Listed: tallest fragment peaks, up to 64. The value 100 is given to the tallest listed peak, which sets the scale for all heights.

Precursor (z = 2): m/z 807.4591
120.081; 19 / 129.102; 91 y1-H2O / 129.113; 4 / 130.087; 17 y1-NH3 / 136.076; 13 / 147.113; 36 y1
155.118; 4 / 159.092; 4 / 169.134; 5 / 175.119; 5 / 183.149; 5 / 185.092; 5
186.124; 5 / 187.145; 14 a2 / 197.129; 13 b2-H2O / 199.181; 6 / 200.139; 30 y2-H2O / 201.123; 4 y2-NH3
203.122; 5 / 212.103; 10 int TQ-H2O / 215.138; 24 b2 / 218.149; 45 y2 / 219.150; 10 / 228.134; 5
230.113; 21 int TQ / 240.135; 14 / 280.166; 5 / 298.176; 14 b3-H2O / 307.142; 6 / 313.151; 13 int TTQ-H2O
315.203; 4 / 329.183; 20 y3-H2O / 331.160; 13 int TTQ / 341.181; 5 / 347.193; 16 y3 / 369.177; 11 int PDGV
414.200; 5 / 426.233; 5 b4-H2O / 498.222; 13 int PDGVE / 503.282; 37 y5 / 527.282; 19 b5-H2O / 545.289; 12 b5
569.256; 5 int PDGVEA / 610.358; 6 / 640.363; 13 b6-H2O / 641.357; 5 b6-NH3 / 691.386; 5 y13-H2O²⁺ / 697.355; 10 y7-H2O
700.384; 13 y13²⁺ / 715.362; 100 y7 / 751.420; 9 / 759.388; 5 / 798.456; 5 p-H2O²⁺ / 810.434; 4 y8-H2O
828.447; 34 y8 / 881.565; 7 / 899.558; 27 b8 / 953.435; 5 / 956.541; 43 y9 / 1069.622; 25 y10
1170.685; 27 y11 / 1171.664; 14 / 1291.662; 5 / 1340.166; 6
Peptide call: LTTQTIKIPDGVEAK
Probability correct: 99%
Alternative assignments: none
Mass error: +0.0 ppm
Explained intensity: 81%
Backbone bonds with an ion: 10 of 14
Neutral mass: 1612.904 Da

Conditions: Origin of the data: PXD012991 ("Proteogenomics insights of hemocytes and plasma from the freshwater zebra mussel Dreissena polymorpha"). Biological source: Dreissena polymorpha. The digestion used trypsin. The instrument in this experiment was Q Exactive.